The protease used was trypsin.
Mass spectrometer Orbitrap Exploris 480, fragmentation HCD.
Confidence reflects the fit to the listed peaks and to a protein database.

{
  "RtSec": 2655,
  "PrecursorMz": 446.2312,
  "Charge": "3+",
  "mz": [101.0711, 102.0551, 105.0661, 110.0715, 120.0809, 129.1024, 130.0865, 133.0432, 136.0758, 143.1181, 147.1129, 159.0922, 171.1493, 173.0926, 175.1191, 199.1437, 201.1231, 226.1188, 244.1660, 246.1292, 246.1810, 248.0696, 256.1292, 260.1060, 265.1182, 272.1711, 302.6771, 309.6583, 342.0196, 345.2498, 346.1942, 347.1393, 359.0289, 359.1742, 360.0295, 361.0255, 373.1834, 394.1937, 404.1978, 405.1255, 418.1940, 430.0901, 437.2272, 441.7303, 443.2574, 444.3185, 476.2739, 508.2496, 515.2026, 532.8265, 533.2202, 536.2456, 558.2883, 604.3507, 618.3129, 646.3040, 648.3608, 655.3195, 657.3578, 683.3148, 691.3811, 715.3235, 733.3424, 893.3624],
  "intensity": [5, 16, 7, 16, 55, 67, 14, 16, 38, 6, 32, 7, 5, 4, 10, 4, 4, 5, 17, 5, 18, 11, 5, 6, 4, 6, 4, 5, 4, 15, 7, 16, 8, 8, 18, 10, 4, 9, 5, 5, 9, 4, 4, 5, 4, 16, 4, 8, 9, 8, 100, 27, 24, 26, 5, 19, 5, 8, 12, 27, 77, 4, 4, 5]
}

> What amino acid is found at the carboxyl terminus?
The residue is lysine (K).

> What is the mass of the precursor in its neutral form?
1335.672 Da, where the mass equals 3 times (m/z − 1.00728).

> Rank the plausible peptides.
KSSDDISC[Carbamidomethyl]VVVK
Confidence in the match: high

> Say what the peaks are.
- y1-18, 129.10
- y1-17, 130.09
- C(cam) immonium, 133.04
- y1, 147.11
- y2, 246.18
- y5^2, 302.68
- y3, 345.25
- y6^2, 346.19
- SC[Carbamidomethyl]V internal, 347.14
- C[Carbamidomethyl]VV internal, 359.17
- SSDD internal, 405.13
- b4, 418.19
- y4, 444.32
- b5, 533.22
- y5, 604.35
- a6, 618.31
- b6, 646.30
- y6, 691.38
- b7-18, 715.32
- b7, 733.34
- b8, 893.36

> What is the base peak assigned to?
It is b5 at m/z 533.2202: the first 5 residues (KSSDD), charge 1+.

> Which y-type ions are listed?
y1, y2, y3, y4, y5 and y6.

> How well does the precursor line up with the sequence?
Calculation gives m/z 446.2307, hence an error of +1.0 ppm.

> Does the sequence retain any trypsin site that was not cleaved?
Total missed: 1 (after K1).